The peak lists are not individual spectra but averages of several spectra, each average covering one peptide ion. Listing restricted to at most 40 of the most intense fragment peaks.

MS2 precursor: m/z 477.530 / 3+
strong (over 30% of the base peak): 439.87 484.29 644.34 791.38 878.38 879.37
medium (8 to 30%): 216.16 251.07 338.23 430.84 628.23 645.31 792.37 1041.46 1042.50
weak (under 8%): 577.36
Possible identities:
#1 NTSSYSFC[Carbamidomethyl]HDGR (prob. 99%)
Mods: carbamidomethylation on C8
Cleavages seen: 6 of 11
Fragment matches: 484.29 = y4 | 644.34 = y5 | 791.38 = y6 | 878.38 = y7 | 439.87 = y7^2+ | 1041.46 = y8 | 216.16 = b2 | 430.84 = y7-H2O^2+ | 645.31 = y5 M+1 | 792.37 = y6 M+1 | 879.37 = y7 M+1 | 1042.50 = y8 M+1

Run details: The material is from Escherichia coli. Fragmented using HCD. Fragment m/z values are accurate only to about 0.5.